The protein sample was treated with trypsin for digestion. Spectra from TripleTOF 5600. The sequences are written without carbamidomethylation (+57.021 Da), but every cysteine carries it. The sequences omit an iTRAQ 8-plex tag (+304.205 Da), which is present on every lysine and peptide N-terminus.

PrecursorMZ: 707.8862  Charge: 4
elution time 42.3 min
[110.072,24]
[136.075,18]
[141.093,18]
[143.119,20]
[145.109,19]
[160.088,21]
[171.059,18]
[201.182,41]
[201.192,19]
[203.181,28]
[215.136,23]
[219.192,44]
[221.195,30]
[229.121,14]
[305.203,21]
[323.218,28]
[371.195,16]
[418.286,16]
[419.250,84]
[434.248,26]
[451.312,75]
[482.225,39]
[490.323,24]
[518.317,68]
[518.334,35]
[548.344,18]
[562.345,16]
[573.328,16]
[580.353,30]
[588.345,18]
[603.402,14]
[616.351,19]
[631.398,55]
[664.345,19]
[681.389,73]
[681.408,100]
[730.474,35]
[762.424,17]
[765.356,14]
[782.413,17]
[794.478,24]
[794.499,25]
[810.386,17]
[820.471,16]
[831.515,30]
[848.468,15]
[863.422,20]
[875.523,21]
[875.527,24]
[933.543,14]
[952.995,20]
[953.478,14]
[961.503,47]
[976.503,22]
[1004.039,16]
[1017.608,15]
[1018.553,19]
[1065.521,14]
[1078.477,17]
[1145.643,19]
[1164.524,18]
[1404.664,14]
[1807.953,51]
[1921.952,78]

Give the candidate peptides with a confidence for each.
NVLVTLYERDEGNNLLTEK
Confidence in the match: good, 90%

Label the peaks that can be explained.
y1 451.312 | y2 580.353 | y3 681.408 | y4 794.499 | b1 419.250 | b2 518.317 | b3 631.398 | b4 730.474 | b5 831.515 | b13 1807.953 | b14 1921.952 | b14(2+) 961.503 | y2-H2O 562.345 | b14-NH3(2+) 952.995 | a2 490.323 | a3 603.402 | immonium Y 136.075

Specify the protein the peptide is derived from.
SPARC (Sparc, P07214), residues 172 to 190.